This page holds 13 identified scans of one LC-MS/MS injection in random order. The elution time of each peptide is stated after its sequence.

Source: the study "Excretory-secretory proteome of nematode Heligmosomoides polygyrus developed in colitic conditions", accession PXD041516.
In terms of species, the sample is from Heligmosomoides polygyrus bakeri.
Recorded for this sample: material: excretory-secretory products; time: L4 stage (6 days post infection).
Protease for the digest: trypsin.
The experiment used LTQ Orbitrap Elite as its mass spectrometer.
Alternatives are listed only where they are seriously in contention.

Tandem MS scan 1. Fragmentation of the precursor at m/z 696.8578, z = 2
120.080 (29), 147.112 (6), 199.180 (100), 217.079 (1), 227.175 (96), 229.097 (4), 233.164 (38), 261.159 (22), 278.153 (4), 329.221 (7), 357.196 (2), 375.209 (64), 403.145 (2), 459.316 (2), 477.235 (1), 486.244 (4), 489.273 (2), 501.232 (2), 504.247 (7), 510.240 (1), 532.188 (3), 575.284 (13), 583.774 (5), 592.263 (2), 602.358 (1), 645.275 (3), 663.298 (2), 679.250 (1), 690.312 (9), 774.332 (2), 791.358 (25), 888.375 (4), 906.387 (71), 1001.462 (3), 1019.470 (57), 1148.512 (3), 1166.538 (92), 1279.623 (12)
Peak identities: [(147.112, "y1 +K"), (278.153, "y2 +M"), (375.209, "y3 +P"), (504.247, "y4 +E"), (575.284, "y5 +A"), (690.312, "y6 +D"), (791.358, "y7 +T"), (906.387, "y8 +D"), (1019.470, "y9 +L"), (510.240, "y9 2+"), (1166.538, "y10 +F"), (583.774, "y10 2+"), (1279.623, "y11 +L"), (227.175, "b2 +IL"), (602.358, "b5 +FLD"), (357.196, "y3-H2O"), (486.244, "y4-H2O"), (774.332, "y7-NH3"), (888.375, "y8-H2O"), (1001.462, "y9-H2O"), (501.232, "y9-H2O 2+"), (199.180, "a2"), (233.164, "internal LF-CO"), (261.159, "internal LF"), (403.145, "internal DTDA"), (477.235, "internal FLDT"), (489.273, "internal LFLD"), (120.080, "imm. F")]
Candidate sequences:
  ILFLDTDAEPMK - very high
Retention time: 110.5 min

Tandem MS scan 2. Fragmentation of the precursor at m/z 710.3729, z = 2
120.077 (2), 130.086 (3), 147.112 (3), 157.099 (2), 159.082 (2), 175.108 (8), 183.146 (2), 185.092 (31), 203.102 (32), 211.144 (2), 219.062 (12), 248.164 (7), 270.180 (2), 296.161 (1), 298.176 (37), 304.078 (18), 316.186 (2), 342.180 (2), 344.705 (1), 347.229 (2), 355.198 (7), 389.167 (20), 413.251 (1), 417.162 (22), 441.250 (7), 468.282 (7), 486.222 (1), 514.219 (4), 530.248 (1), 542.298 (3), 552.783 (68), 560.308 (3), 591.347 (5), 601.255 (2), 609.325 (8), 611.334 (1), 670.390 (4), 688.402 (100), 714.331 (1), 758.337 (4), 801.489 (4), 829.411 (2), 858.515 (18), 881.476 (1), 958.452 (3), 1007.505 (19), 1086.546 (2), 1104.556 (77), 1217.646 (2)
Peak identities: [(147.112, "y1 +K"), (248.164, "y2 +T"), (347.229, "y3 +V"), (591.347, "y5 +PF"), (688.402, "y6 +P"), (344.705, "y6 2+"), (801.489, "y7 +L"), (858.515, "y8 +G"), (1007.505, "y9 +C(+45.99)"), (1104.556, "y10 +P"), (552.783, "y10 2+"), (1217.646, "y11 +I"), (609.325, "y11 2+"), (203.102, "b2 +TT"), (316.186, "b3 +I"), (130.086, "y1-NH3"), (670.390, "y6-H2O"), (1086.546, "y10-H2O"), (185.092, "b2-H2O"), (298.176, "b3-H2O"), (601.255, "b6-H2O"), (714.331, "b7-H2O"), (175.108, "a2"), (211.144, "internal IP"), (304.078, "internal PC(+45.99)G"), (342.180, "internal PPF"), (417.162, "internal IPC(+45.99)G"), (441.250, "internal PPFV"), (514.219, "internal PC(+45.99)GLP"), (542.298, "internal PPFVT")]
Candidate sequences:
  TTIPC(+45.99)GLPPFVTK - very high
Retention time: 131.6 min

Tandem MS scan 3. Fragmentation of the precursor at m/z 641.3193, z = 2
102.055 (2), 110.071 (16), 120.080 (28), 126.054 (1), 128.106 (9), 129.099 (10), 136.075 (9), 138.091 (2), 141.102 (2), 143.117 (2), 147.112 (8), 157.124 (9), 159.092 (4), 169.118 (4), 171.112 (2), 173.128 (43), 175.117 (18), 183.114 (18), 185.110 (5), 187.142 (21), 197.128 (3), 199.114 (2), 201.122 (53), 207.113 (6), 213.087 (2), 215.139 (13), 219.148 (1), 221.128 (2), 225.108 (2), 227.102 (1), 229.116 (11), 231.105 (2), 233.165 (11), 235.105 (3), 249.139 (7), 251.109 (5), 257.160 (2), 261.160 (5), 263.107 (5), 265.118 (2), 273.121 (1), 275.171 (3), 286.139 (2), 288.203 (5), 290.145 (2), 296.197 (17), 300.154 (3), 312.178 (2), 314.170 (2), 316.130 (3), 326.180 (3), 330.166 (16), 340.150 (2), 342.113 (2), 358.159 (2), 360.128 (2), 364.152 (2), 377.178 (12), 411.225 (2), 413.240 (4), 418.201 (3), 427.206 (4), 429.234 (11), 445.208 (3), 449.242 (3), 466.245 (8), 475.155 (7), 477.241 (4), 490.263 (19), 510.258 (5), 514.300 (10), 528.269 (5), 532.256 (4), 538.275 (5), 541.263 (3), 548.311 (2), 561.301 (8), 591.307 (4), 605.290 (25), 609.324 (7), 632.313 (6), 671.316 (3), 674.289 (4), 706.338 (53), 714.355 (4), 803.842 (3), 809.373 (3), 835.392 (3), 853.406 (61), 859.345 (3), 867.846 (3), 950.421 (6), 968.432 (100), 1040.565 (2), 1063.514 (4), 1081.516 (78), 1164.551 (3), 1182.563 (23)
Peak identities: [(175.117, "y1 +R"), (290.145, "y2 +D"), (377.178, "y3 +S"), (490.263, "y4 +I"), (605.290, "y5 +D"), (706.338, "y6 +T"), (853.406, "y7 +F"), (427.206, "y7 2+"), (968.432, "y8 +D"), (1081.516, "y9 +L"), (541.263, "y9 2+"), (1182.563, "y10 +T"), (201.122, "b2 +VT"), (429.234, "b4 +LD"), (273.121, "y2-NH3"), (835.392, "y7-H2O"), (418.201, "y7-H2O 2+"), (950.421, "y8-H2O"), (1063.514, "y9-H2O"), (532.256, "y9-H2O 2+"), (1164.551, "y10-H2O"), (183.114, "b2-H2O"), (296.197, "b3-H2O"), (411.225, "b4-H2O"), (173.128, "a2"), (632.313, "p-H2O 2+"), (197.128, "internal TL-H2O"), (215.139, "internal TL"), (330.166, "internal TLD"), (364.152, "internal DFT"), (120.080, "imm. F")]
Candidate sequences:
  VTLDFTDISDR - very high
Retention time: 97.2 min

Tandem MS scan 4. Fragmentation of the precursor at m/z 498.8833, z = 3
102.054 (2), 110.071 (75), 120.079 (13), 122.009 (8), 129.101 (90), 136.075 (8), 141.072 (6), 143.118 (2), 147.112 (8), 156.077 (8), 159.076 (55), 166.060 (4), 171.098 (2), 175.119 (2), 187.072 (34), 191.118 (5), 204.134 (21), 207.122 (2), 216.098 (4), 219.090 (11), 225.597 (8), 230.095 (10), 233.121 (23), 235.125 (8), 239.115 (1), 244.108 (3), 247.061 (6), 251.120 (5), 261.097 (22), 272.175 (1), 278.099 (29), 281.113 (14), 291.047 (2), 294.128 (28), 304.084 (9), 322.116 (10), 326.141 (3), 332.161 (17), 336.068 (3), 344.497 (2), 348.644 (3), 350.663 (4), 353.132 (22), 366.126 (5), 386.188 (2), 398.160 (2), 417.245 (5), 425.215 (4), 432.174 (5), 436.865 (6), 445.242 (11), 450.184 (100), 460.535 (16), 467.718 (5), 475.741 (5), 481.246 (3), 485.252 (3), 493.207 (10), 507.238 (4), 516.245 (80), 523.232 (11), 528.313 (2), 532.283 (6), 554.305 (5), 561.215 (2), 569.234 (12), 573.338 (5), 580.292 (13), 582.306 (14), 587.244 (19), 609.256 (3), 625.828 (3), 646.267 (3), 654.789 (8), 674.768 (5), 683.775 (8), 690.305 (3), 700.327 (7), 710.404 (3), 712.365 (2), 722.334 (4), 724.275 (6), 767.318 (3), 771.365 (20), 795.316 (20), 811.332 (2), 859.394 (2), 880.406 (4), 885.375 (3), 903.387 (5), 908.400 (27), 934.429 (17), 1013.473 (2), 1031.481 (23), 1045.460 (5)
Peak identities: [(147.112, "y1 +K"), (204.134, "y2 +G"), (353.132, "y3 +C(+45.99)"), (450.184, "y4 +P"), (225.597, "y4 2+"), (587.244, "y5 +H"), (294.128, "y5 2+"), (700.327, "y6 +I"), (350.663, "y6 2+"), (771.365, "y7 +A"), (386.188, "y7 2+"), (934.429, "y8 +Y"), (467.718, "y8 2+"), (1031.481, "y9 +P"), (516.245, "y9 2+"), (580.292, "y10 2+ +K"), (654.789, "y11 2+ +C(+45.99)"), (436.865, "y11 3+"), (690.305, "y12 2+ +A"), (187.072, "b2 +DA"), (336.068, "b3 +C(+45.99)"), (561.215, "b5 +KP"), (281.113, "b5 2+"), (724.275, "b6 +Y"), (795.316, "b7 +A"), (398.160, "b7 2+"), (908.400, "b8 +I"), (1045.460, "b9 +H"), (523.232, "b9 2+"), (674.768, "b12 2+ +PC(+45.99)G"), (129.101, "y1-H2O"), (432.174, "y4-H2O"), (159.076, "a2"), (767.318, "a7"), (880.406, "a8"), (493.207, "p-NH3 3+"), (278.099, "internal C(+45.99)K"), (332.161, "internal PYA"), (445.242, "internal PYAI"), (485.252, "internal YAIH"), (582.306, "internal PYAIH"), (110.071, "imm. H"), (136.075, "imm. Y")]
Candidate sequences:
  DAC(+45.99)KPYAIHPC(+45.99)GK - very high
Retention time: 75.1 min

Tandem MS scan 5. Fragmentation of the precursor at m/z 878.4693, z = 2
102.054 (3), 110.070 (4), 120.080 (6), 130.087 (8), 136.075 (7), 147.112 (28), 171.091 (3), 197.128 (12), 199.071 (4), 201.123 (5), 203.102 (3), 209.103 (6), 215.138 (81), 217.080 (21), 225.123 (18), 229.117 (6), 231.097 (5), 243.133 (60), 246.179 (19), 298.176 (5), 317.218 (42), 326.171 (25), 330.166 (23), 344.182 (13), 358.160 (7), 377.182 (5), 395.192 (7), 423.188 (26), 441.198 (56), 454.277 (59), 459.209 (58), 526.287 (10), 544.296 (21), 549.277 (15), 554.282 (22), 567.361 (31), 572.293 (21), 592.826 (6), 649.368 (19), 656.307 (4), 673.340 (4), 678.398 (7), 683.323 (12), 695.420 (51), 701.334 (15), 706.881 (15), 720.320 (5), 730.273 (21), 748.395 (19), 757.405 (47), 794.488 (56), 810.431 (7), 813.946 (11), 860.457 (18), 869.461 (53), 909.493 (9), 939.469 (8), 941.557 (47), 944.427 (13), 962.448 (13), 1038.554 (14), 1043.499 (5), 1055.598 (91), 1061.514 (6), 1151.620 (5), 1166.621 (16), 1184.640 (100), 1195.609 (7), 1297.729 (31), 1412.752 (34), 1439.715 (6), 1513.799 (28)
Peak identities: [(147.112, "y1 +K"), (246.179, "y2 +V"), (317.218, "y3 +A"), (454.277, "y4 +H"), (567.361, "y5 +L"), (695.420, "y6 +Q"), (794.488, "y7 +V"), (941.557, "y8 +F"), (1055.598, "y9 +N"), (1184.640, "y10 +E"), (592.826, "y10 2+"), (1297.729, "y11 +L"), (649.368, "y11 2+"), (1412.752, "y12 +D"), (706.881, "y12 2+"), (1513.799, "y13 +T"), (757.405, "y13 2+"), (813.946, "y14 2+ +L"), (243.133, "b2 +EL"), (344.182, "b3 +T"), (459.209, "b4 +D"), (572.293, "b5 +L"), (701.334, "b6 +E"), (962.448, "b8 +NF"), (1061.514, "b9 +V"), (1439.715, "b12 +QLH"), (130.087, "y1-NH3"), (678.398, "y6-NH3"), (1166.621, "y10-H2O"), (748.395, "y13-H2O 2+"), (225.123, "b2-H2O"), (326.171, "b3-H2O"), (441.198, "b4-H2O"), (554.282, "b5-H2O"), (683.323, "b6-H2O"), (944.427, "b8-H2O"), (1043.499, "b9-H2O"), (102.054, "a1"), (215.138, "a2"), (544.296, "a5"), (673.340, "a6"), (869.461, "p-H2O 2+"), (199.071, "internal TD-H2O"), (201.123, "internal DL-CO"), (209.103, "internal HA"), (217.080, "internal TD"), (229.117, "internal DL"), (330.166, "internal LTD"), (358.160, "internal DLE"), (110.070, "imm. H"), (120.080, "imm. F")]
Candidate sequences:
  ELTDLENFVQLHAVK - very high
Retention time: 118.0 min

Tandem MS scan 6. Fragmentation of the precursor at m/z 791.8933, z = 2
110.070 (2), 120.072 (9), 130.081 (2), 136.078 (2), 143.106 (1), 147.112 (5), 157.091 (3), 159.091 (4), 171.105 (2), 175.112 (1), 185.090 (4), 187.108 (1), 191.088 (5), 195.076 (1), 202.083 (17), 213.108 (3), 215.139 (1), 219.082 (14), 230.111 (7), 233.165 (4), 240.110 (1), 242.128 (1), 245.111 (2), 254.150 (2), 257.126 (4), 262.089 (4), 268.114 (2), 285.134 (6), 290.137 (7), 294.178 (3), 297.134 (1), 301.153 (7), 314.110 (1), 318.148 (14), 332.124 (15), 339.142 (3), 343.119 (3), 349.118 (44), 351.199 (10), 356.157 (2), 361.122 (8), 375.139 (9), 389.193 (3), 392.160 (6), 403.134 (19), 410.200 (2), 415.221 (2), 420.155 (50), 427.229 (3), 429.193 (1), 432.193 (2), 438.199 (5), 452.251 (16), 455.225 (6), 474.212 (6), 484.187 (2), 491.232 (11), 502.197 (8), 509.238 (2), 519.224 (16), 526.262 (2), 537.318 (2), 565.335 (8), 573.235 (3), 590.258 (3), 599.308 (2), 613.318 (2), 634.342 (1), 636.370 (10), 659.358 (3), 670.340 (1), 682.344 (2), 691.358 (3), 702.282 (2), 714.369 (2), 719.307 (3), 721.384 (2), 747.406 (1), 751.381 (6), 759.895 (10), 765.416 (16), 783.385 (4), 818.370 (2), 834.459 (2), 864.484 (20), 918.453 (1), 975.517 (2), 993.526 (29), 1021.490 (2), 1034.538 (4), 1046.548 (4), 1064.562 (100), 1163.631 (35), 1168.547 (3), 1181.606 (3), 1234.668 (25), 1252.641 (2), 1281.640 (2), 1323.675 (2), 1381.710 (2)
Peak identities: [(147.112, "y1 +K"), (294.178, "y2 +F"), (351.199, "y3 +G"), (452.251, "y4 +T"), (565.335, "y5 +L"), (636.370, "y6 +A"), (765.416, "y7 +E"), (864.484, "y8 +V"), (993.526, "y9 +E"), (1064.562, "y10 +A"), (1163.631, "y11 +V"), (1234.668, "y12 +A"), (1381.710, "y13 +M(+15.99)"), (691.358, "y13 2+"), (202.083, "b2 +SN"), (349.118, "b3 +M(+15.99)"), (420.155, "b4 +A"), (519.224, "b5 +V"), (590.258, "b6 +A"), (719.307, "b7 +E"), (818.370, "b8 +V"), (747.406, "y7-H2O"), (975.517, "y9-H2O"), (1046.548, "y10-H2O"), (659.358, "y13-CH4SO 2+"), (682.344, "y13-H2O 2+"), (356.157, "b4-CH4SO"), (455.225, "b5-CH4SO"), (502.197, "b5-NH3"), (526.262, "b6-CH4SO"), (573.235, "b6-NH3"), (702.282, "b7-NH3"), (392.160, "a4"), (491.232, "a5"), (759.895, "p-CH4SO 2+"), (783.385, "p-NH3 2+"), (215.139, "internal LT"), (219.082, "internal M(+15.99)A"), (318.148, "internal M(+15.99)AV"), (415.221, "internal EALT"), (432.193, "internal NM(+15.99)AV")]
Candidate sequences:
  SNM(+15.99)AVAEVEALTGFK - very high
Retention time: 125.3 min

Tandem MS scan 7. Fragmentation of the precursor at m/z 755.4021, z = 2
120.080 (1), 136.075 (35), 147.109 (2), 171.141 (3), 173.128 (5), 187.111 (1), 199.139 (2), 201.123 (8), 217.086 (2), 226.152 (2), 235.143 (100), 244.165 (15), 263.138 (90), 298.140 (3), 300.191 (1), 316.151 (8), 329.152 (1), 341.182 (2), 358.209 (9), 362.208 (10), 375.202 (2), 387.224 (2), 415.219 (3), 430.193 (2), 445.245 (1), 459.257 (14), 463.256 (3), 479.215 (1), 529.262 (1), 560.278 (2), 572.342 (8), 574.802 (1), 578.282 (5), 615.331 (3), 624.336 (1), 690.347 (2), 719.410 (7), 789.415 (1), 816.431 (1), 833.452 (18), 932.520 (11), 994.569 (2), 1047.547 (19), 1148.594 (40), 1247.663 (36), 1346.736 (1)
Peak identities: [(244.165, "y2 +PK"), (358.209, "y3 +N"), (459.257, "y4 +T"), (572.342, "y5 +I"), (719.410, "y6 +F"), (833.452, "y7 +N"), (932.520, "y8 +V"), (1047.547, "y9 +D"), (1148.594, "y10 +T"), (574.802, "y10 2+"), (1247.663, "y11 +V"), (624.336, "y11 2+"), (1346.736, "y12 +V"), (263.138, "b2 +YV"), (362.208, "b3 +V"), (463.256, "b4 +T"), (578.282, "b5 +D"), (341.182, "y3-NH3"), (816.431, "y7-NH3"), (615.331, "y11-H2O 2+"), (445.245, "b4-H2O"), (235.143, "a2"), (173.128, "internal VT-CO"), (201.123, "internal VT"), (298.140, "internal VTD-H2O"), (300.191, "internal VVT"), (316.151, "internal VTD"), (375.202, "internal NFI"), (415.219, "internal VVTD"), (430.193, "internal TDVN"), (120.080, "imm. F"), (136.075, "imm. Y")]
Candidate sequences:
  YVVTDVNFITNPK - very high
Retention time: 98.2 min

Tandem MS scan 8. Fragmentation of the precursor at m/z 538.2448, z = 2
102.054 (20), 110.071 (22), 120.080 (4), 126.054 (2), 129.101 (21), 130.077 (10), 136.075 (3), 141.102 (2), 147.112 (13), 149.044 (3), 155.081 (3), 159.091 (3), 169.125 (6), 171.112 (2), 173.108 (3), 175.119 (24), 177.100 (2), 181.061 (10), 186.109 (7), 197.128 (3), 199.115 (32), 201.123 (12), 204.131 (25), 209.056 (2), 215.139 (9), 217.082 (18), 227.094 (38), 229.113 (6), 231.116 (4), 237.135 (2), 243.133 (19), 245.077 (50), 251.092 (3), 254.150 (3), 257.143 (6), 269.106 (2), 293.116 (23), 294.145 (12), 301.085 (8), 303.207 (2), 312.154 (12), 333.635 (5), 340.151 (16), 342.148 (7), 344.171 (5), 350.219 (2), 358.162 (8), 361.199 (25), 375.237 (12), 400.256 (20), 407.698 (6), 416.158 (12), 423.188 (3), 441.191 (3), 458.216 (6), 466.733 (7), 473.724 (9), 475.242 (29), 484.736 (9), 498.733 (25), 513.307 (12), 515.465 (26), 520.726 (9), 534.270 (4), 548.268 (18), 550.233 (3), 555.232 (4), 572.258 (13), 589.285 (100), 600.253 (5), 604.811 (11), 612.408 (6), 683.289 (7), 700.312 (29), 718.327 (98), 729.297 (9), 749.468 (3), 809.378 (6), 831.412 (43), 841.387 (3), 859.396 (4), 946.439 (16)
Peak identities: [(175.119, "y1 +R"), (361.199, "y2 +W"), (475.242, "y3 +N"), (589.285, "y4 +N"), (718.327, "y5 +E"), (831.412, "y6 +L"), (946.439, "y7 +D"), (473.724, "y7 2+"), (245.077, "b2 +ED"), (358.162, "b3 +L"), (344.171, "y2-NH3"), (458.216, "y3-NH3"), (572.258, "y4-NH3"), (700.312, "y5-H2O"), (407.698, "y6-NH3 2+"), (340.151, "b3-H2O"), (102.054, "a1"), (217.082, "a2"), (215.139, "internal LE-CO"), (243.133, "internal LE"), (159.091, "imm. W")]
Candidate sequences:
  EDLENNWR - very high
Retention time: 56.3 min

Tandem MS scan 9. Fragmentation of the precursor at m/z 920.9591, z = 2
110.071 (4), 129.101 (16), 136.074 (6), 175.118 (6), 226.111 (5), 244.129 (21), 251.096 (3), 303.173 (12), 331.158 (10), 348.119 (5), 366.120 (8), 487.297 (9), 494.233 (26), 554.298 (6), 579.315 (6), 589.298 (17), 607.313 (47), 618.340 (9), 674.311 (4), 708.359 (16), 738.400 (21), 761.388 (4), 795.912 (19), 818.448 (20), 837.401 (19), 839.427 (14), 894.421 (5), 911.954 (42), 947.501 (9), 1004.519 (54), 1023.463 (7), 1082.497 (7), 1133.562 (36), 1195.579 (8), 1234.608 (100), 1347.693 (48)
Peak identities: [(175.118, "y1 +R"), (303.173, "y3 +GA"), (487.297, "y5 +AL"), (618.340, "y6 +M"), (818.448, "y8 +SL"), (947.501, "y9 +E"), (1004.519, "y10 +G"), (1133.562, "y11 +E"), (1234.608, "y12 +T"), (1347.693, "y13 +L"), (738.400, "y14 2+ +K"), (795.912, "y15 2+ +D"), (839.427, "y16 2+ +S"), (494.233, "b4"), (607.313, "b5 +L"), (708.359, "b6 +T"), (837.401, "b7 +E"), (894.421, "b8 +G"), (1023.463, "b9 +E"), (348.119, "b3-H2O"), (589.298, "b5-H2O"), (579.315, "a5"), (911.954, "p-H2O 2+"), (244.129, "internal DK"), (136.074, "imm. Y")]
Candidate sequences:
  YSDKLTEGESLMALGAR - very high
Retention time: 92.2 min

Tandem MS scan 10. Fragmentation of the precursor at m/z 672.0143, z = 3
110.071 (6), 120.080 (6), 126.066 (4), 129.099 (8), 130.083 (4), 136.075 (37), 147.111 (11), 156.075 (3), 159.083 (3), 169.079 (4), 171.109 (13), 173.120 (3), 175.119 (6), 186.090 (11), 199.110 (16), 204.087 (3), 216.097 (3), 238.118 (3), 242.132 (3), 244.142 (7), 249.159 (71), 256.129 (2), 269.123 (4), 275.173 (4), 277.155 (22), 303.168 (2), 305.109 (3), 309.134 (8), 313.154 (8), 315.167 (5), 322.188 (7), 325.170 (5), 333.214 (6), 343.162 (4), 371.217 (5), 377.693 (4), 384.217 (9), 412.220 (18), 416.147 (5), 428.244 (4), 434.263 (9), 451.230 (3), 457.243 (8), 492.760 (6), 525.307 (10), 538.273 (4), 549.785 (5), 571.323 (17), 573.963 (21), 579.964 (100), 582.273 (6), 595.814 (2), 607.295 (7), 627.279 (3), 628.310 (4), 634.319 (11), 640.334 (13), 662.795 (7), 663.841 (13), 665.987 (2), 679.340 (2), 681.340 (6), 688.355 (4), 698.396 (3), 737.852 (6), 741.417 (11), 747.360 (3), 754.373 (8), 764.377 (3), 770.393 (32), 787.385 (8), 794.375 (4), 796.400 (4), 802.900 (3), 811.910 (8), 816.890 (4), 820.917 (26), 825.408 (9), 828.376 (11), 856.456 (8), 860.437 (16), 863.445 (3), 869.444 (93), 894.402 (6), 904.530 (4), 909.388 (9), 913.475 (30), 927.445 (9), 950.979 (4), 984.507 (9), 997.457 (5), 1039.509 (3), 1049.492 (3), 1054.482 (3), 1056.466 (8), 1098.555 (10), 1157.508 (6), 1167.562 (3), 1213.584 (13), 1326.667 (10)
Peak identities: [(147.111, "y1 +K"), (333.214, "y3 +SV"), (434.263, "y4 +T"), (571.323, "y5 +H"), (371.217, "y7 2+ +AV"), (856.456, "y8 +D"), (913.475, "y9 +G"), (457.243, "y9 2+"), (984.507, "y10 +A"), (492.760, "y10 2+"), (1098.555, "y11 +N"), (549.785, "y11 2+"), (1213.584, "y12 +D"), (607.295, "y12 2+"), (1326.667, "y13 +L"), (663.841, "y13 2+"), (770.393, "y16 2+ +GGV"), (820.917, "y17 2+ +T"), (869.444, "y18 2+ +P"), (579.964, "y18 3+"), (950.979, "y19 2+ +Y"), (634.319, "y19 3+"), (277.155, "b2 +IY"), (811.910, "y17-H2O 2+"), (860.437, "y18-H2O 2+"), (249.159, "a2"), (186.090, "internal NA"), (199.110, "internal PT"), (216.097, "internal TGG"), (238.118, "internal PTG-H2O"), (256.129, "internal PTG"), (315.167, "internal TGGV"), (343.162, "internal LDN"), (412.220, "internal PTGGV"), (525.307, "internal PTGGVL"), (110.071, "imm. H"), (136.075, "imm. Y")]
Candidate sequences:
  IYPTGGVLDNAGDAVHTSVK - very high
Retention time: 82.4 min

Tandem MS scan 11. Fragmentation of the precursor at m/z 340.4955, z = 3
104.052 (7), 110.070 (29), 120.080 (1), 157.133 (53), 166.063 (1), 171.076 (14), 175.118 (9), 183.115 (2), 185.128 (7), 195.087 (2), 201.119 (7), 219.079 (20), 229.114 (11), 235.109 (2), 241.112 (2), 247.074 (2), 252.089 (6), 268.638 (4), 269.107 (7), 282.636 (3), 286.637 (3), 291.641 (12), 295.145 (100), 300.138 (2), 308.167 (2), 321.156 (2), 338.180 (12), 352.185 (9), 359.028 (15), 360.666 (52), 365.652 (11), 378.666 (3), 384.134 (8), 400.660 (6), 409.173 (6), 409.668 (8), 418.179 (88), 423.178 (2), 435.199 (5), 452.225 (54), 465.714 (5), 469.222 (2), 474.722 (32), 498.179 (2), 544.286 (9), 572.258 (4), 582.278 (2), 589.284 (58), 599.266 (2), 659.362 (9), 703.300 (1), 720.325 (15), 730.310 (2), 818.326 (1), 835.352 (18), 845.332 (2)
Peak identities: [(175.118, "y1 +R"), (338.180, "y2 +Y"), (452.225, "y3 +N"), (589.284, "y4 +H"), (295.145, "y4 2+"), (720.325, "y5 +M"), (360.666, "y5 2+"), (835.352, "y6 +D"), (418.179, "y6 2+"), (474.722, "y7 2+ +L"), (185.128, "b2 +AL"), (321.156, "y2-NH3"), (435.199, "y3-NH3"), (572.258, "y4-NH3"), (703.300, "y5-NH3"), (818.326, "y6-NH3"), (409.173, "y6-H2O 2+"), (409.668, "y6-NH3 2+"), (465.714, "y7-H2O 2+"), (157.133, "a2"), (219.079, "internal DM-CO"), (241.112, "internal MH-CO"), (247.074, "internal DM"), (269.107, "internal MH"), (384.134, "internal DMH"), (498.179, "internal DMHN"), (104.052, "imm. M"), (110.070, "imm. H")]
Candidate sequences:
  ALDMHNYR - high
  AIDMHNYR - very low
Retention time: 40.2 min

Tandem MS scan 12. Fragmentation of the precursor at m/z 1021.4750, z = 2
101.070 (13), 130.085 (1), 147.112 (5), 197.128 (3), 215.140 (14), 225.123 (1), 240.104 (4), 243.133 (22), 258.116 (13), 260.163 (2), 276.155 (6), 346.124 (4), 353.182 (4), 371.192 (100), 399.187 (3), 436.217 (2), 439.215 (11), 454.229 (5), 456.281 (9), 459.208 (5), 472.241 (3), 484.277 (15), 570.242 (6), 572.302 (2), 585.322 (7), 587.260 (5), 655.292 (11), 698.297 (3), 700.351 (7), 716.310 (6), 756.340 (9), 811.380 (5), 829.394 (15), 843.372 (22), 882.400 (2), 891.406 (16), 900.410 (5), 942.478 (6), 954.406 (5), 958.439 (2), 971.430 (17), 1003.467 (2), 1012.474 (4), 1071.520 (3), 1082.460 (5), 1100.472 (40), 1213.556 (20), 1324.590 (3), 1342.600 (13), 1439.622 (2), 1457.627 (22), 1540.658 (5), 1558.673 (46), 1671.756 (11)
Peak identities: [(147.112, "y1 +K"), (276.155, "y2 +E"), (439.215, "y3 +Y"), (655.292, "y5 +SE"), (756.340, "y6 +T"), (843.372, "y7 +S"), (971.430, "y8 +Q"), (1100.472, "y9 +E"), (1213.556, "y10 +I"), (1342.600, "y11 +E"), (1457.627, "y12 +D"), (1558.673, "y13 +T"), (1671.756, "y14 +I"), (900.410, "y15 2+ +Q"), (243.133, "b2 +IE"), (371.192, "b3 +Q"), (484.277, "b4 +I"), (585.322, "b5 +T"), (700.351, "b6 +D"), (829.394, "b7 +E"), (942.478, "b8 +I"), (1071.520, "b9 +E"), (130.085, "y1-NH3"), (954.406, "y8-NH3"), (1082.460, "y9-H2O"), (1324.590, "y11-H2O"), (1439.622, "y12-H2O"), (1540.658, "y13-H2O"), (891.406, "y15-H2O 2+"), (225.123, "b2-H2O"), (353.182, "b3-H2O"), (811.380, "b7-H2O"), (215.140, "a2"), (456.281, "a4"), (1012.474, "p-H2O 2+"), (346.124, "internal TDE"), (459.208, "internal ITDE"), (472.241, "internal EQIT"), (101.070, "imm. Q")]
Candidate sequences:
  IEQITDEIEQSTSEYEK - very high
Retention time: 95.2 min

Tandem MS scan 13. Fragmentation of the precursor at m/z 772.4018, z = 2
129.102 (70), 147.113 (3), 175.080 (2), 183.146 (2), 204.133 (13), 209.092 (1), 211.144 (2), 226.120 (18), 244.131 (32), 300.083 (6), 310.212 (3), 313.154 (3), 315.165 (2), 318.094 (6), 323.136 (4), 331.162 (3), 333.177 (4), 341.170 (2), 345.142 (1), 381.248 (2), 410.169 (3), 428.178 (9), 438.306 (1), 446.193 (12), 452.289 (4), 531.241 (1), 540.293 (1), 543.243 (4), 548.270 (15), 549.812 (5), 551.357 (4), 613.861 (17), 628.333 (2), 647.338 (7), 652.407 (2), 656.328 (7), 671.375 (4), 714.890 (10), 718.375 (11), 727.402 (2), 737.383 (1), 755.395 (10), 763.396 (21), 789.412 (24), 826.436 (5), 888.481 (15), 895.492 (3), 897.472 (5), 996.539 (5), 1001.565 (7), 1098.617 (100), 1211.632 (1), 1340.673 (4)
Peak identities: [(147.113, "y1 +K"), (204.133, "y2 +G"), (333.177, "y3 +E"), (548.270, "y5 +TN"), (647.338, "y6 +V"), (718.375, "y7 +A"), (789.412, "y8 +A"), (888.481, "y9 +V"), (1001.565, "y10 +I"), (1098.617, "y11 +P"), (549.812, "y11 2+"), (613.861, "y12 2+ +K"), (671.375, "y13 2+ +D"), (714.890, "y14 2+ +S"), (318.094, "b3 +DSD"), (446.193, "b4 +K"), (543.243, "b5 +P"), (656.328, "b6 +I"), (755.395, "b7 +V"), (826.436, "b8 +A"), (897.472, "b9 +A"), (996.539, "b10 +V"), (1211.632, "b12 +TN"), (1340.673, "b13 +E"), (129.102, "y1-H2O"), (315.165, "y3-H2O"), (531.241, "y5-NH3"), (300.083, "b3-H2O"), (428.178, "b4-H2O"), (737.383, "b7-H2O"), (540.293, "b11-H2O 2+"), (628.333, "a6"), (727.402, "a7"), (763.396, "p-H2O 2+"), (211.144, "internal PI"), (244.131, "internal DK"), (310.212, "internal PIV"), (313.154, "internal SDK-H2O"), (331.162, "internal SDK"), (345.142, "internal TNE"), (381.248, "internal PIVA"), (438.306, "internal KPIV"), (452.289, "internal PIVAA"), (551.357, "internal PIVAAV")]
Candidate sequences:
  DSDKPIVAAVTNEGK - very high
Retention time: 58.0 min